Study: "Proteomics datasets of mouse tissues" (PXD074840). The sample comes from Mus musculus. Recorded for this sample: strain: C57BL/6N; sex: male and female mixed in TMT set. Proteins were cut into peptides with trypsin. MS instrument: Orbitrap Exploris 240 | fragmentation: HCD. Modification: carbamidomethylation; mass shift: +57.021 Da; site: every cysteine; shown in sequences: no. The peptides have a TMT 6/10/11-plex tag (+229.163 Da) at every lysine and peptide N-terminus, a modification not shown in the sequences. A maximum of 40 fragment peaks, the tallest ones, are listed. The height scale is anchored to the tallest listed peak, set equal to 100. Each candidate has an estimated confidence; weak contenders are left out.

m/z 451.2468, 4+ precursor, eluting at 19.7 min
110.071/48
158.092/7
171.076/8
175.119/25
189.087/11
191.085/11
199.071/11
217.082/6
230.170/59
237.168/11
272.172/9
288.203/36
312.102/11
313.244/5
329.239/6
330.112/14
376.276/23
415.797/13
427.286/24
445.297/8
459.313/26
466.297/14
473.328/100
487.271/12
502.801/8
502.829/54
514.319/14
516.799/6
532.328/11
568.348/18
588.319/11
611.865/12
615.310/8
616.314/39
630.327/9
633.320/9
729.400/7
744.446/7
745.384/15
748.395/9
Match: KCPSTHSEELR
Reliability: probable, 90%
Mods: only the fixed ones
Molecular formula: C70[13C]8H130N20[15N]2O24S
Precursor error: +1.3 ppm
Bond coverage: 4 of 10
Stretches of unproven order: K1-T5, S7-E9
Identified fragments:
110.071/48 <Imm-H>
158.092/7 <y1-NH3+>
171.076/8 <?>
175.119/25 <y1+>
189.087/11 <?>
191.085/11 <?>
199.071/11 <?>
217.082/6 <?>
230.170/59 <whole tag>
237.168/11 <?>
272.172/9 <?>
288.203/36 <y2+>
312.102/11 <?>
313.244/5 <?>
329.239/6 <?>
330.112/14 <?>
376.276/23 <?>
415.797/13 <?>
427.286/24 <?>
445.297/8 <?>
459.313/26 <?>
466.297/14 <?>
473.328/100 <?>
487.271/12 <?>
502.801/8 <?>
502.829/54 <?>
514.319/14 <?>
516.799/6 <b5++>
532.328/11 <?>
568.348/18 <?>
588.319/11 <?>
611.865/12 <?>
615.310/8 <y5-H2O+>
616.314/39 <?>
630.327/9 <?>
633.320/9 <y5+>
729.400/7 <?>
744.446/7 <?>
745.384/15 <?>
748.395/9 <?>